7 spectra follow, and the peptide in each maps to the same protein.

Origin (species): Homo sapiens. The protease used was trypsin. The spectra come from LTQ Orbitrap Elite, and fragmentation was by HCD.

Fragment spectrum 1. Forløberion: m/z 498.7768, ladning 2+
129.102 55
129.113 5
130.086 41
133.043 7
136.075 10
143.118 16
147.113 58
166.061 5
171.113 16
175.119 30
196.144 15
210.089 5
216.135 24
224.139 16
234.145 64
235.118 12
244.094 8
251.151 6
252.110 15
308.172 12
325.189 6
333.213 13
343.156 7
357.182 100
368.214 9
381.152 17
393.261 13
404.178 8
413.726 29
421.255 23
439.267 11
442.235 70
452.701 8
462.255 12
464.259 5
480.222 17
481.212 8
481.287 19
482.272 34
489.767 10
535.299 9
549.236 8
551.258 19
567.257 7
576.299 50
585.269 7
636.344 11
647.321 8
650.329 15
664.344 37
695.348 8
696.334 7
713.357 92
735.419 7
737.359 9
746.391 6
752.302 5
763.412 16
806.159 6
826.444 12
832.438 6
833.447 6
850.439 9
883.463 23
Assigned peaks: 357.182 y6^2 | 713.357 y6 | 442.235 y8^2 | 234.145 y2 | 147.113 y1 | 129.102 y1-H2O | 576.299 y5 | 130.086 y1-NH3 | 664.344 b6 | 413.726 y7^2 | 216.135 y2-H2O | 883.463 y8 | 421.255 b4 | 480.222 internal HNEV | 381.152 internal HNE | 763.412 b7 | 143.118 a2 | 171.113 b2 | 252.110 internal HN | 393.261 a4 | 333.213 y3 | 462.255 y4 | 308.172 internal GIH | 826.444 y7 | 636.344 a6 | 489.767 p-H2O^2 | 535.299 b5 | 850.439 b8 | 695.348 y6-H2O | 647.321 b6-NH3 | 244.094 internal NE | 735.419 a7 | 696.334 y6-NH3 | 251.151 internal IH | 746.391 b7-NH3 | 832.438 b8-H2O
First choice: LGIHNEVSK (confident, 99%)

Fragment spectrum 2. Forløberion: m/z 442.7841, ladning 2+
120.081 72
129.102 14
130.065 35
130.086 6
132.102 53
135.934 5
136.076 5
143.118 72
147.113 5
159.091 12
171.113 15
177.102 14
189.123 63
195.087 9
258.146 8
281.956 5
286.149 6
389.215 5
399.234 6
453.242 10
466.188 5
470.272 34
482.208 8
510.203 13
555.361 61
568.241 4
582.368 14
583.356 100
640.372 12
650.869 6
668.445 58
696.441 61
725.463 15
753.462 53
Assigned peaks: 583.356 b5 | 189.123 y2 | 555.361 a5 | 696.441 b6 | 668.445 a6 | 132.102 y1 | 753.462 b7 | 470.272 b4 | 725.463 a7 | 171.113 y2-H2O | 453.242 b4-NH3 | 399.234 b3 | 286.149 b2
First choice: ERLAILGI (confident, 99%)

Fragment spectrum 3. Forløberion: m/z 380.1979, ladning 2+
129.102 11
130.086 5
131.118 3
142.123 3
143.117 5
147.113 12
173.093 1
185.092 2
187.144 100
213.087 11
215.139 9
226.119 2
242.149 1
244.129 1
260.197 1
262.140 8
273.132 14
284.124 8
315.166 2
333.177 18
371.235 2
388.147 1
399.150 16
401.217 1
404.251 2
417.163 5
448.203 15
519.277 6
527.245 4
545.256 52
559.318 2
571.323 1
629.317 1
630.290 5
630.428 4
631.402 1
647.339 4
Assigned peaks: 187.144 a2 | 545.256 y5 | 333.177 y3 | 399.150 internal PDAD | 448.203 y4 | 273.132 y5^2 | 147.113 y1 | 213.087 internal PD | 129.102 y1-H2O | 215.139 b2 | 262.140 y2 | 284.124 internal PDA | 130.086 y1-NH3 | 527.245 y5-H2O | 185.092 internal PD-CO | 315.166 y3-H2O | 244.129 y2-H2O
First choice: TLPDADK (confident, 99%)

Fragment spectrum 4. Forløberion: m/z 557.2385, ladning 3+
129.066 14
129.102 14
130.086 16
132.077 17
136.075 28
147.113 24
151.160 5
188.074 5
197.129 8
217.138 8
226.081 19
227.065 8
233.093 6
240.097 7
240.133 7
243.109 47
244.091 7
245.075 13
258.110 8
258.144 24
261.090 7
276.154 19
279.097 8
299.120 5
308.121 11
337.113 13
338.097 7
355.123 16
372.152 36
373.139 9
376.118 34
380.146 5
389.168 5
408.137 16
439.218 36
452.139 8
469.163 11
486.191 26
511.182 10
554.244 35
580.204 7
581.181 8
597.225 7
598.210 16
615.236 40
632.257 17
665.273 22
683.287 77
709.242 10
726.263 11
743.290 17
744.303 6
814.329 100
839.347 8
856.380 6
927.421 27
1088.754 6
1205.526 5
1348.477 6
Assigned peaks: 814.329 y6 | 683.287 y5 | 243.109 b2 | 615.236 b5 | 439.218 y3 | 372.152 b3 | 554.244 y4 | 376.118 internal MED | 136.075 immonium Y | 927.421 y7 | 486.191 b4 | 258.144 y2-H2O | 147.113 y1 | 665.273 y5-H2O | 226.081 b2-NH3 | 276.154 y2 | 743.290 b6 | 408.137 internal EDY | 130.086 y1-NH3 | 355.123 b3-NH3 | 598.210 b5-NH3 | 129.102 y1-H2O | 245.075 internal ED | 469.163 b4-NH3 | 726.263 b6-NH3 | 839.347 b7-NH3 | 258.110 internal QE | 279.097 internal DY | 227.065 internal ED-H2O | 597.225 b5-H2O | 261.090 internal ME | 244.091 internal EN | 240.097 internal QE-H2O | 856.380 b7 | 233.093 internal ME-CO
First choice: NQENEQLMEDYEK (confident, 99%)

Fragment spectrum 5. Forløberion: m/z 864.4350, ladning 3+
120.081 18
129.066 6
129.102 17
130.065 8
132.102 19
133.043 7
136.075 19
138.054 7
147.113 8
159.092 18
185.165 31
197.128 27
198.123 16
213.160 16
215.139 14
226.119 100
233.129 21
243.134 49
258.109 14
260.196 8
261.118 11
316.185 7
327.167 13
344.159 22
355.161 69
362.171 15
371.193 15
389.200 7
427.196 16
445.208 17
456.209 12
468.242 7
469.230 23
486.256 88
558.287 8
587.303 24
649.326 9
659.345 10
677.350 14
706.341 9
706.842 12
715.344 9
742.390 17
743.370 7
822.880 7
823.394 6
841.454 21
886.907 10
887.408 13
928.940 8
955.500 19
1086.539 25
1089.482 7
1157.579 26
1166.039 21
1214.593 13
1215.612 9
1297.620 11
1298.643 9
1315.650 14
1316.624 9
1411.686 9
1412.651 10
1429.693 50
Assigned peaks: 226.119 internal PQ | 486.256 y4 | 355.161 internal PQE | 1429.693 b13 | 243.134 y2-H2O | 185.165 a2 | 197.128 internal TI-H2O | 1157.579 b10 | 1086.539 b9 | 587.303 y5 | 469.230 y4-NH3 | 344.159 internal AGTN | 841.454 b7 | 955.500 b8 | 136.075 immonium Y | 132.102 y1 | 742.390 b6 | 213.160 b2 | 198.123 internal PQ-CO | 371.193 y3-H2O | 362.171 internal PYT | 258.109 internal QE | 215.139 internal TI | 1315.650 b12 | 677.350 internal PYTTIT | 327.167 internal TPQ | 887.408 b16-NH3^2 | 1214.593 b11 | 456.209 internal TPQE | 706.842 b13-NH3^2 | 1297.620 b12-H2O | 1412.651 b13-NH3 | 649.326 b12-H2O^2 | 706.341 b13-H2O^2 | 715.344 b13^2 | 1411.686 b13-H2O | 316.185 internal TTI | 389.200 y3 | 468.242 y4-H2O | 129.066 internal AG
First choice: IVQTYHVNMAGTNPYTTITPQEI (confident, 99%)

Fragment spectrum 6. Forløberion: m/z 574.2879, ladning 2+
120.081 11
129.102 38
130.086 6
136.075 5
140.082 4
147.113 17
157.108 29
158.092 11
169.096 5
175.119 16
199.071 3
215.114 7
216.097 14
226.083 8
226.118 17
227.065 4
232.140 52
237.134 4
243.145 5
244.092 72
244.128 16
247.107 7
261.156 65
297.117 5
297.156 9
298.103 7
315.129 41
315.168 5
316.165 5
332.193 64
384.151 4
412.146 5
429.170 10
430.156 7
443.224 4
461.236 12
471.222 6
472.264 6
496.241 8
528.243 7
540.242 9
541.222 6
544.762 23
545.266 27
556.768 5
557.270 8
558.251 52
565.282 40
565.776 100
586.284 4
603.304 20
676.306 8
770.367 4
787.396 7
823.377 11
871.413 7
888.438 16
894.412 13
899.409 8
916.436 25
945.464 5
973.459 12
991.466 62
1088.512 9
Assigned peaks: 565.776 p-NH3^2 | 991.466 y9 | 232.140 y2 | 565.282 p-H2O^2 | 157.108 y1-H2O | 545.266 y5 | 916.436 b8 | 603.304 b5 | 175.119 y1 | 888.438 a8 | 894.412 y8 | 973.459 b9 | 120.081 immonium F | 158.092 y1-NH3 | 823.377 y7 | 899.409 b8-NH3 | 676.306 y6 | 496.241 y9^2 | 215.114 y2-NH3 | 787.396 b7 | 528.243 y5-NH3 | 472.264 b4 | 945.464 a9 | 169.096 internal PA | 316.165 internal PAF | 586.284 b5-NH3 | 237.134 b2-NH3 | 770.367 b7-NH3
First choice: RPAFMPSEGR (confident, 99%)

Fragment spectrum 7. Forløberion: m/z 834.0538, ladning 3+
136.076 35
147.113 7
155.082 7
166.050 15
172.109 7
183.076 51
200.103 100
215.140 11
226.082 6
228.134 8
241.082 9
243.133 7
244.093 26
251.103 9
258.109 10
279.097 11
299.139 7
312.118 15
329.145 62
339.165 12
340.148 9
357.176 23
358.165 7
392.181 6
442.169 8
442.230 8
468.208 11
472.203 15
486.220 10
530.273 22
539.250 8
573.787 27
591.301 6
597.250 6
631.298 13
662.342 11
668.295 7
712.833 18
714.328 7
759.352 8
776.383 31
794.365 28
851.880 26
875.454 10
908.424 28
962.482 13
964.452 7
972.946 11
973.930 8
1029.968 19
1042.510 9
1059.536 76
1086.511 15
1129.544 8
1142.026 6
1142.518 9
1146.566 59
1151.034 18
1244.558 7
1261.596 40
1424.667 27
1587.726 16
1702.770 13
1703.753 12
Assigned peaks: 200.103 b2 | 1059.536 y9 | 329.145 b3 | 1146.566 y10 | 183.076 b2-NH3 | 1261.596 y11 | 136.076 immonium Y | 776.383 y6 | 908.424 y15^2 | 794.365 y13^2 | 1424.667 y12 | 573.787 y10^2 | 244.093 internal NE | 851.880 y14^2 | 357.176 internal ELN | 530.273 y9^2 | 1029.968 y17^2 | 1151.034 y19^2 | 712.833 y12^2 | 1587.726 y13 | 1086.511 y18^2 | 312.118 b3-NH3 | 472.203 internal NELD | 962.482 y8 | 1702.770 y14 | 631.298 y11^2 | 339.165 internal ELN-H2O | 972.946 y16^2 | 215.140 internal EL-CO | 279.097 internal DY | 662.342 y5 | 486.220 internal ELNE | 258.109 internal QE | 875.454 y7 | 1042.510 y9-NH3 | 251.103 internal DY-CO | 1142.518 y19-NH3^2 | 228.134 internal LN | 539.250 b5-NH3 | 759.352 y6-NH3 | 442.230 b4 | 1129.544 y10-NH3 | 147.113 y1 | 1244.558 y11-NH3 | 668.295 b6-NH3 | 172.109 a2 | 243.133 internal EL | 591.301 y4 | 1142.026 y19-H2O^2 | 392.181 internal LDY | 226.082 internal NE-H2O
First choice: AQELNELDYYDSPSVNARC[Carbamidomethyl]QK (confident, 99%)

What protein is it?
Alpha-actinin-1 (ACTN1, P12814).

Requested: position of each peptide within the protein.
NQENEQLMEDYEK (269-281), RPAFMPSEGR (350-359), AQELNELDYYDSPSVNARCQK (458-478), TLPDADK (557-563), ERLAILGI (564-571), LGIHNEVSK (569-577), IVQTYHVNMAGTNPYTTITPQEI (578-600).

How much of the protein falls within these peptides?
88 of 892 amino acid residues (10%).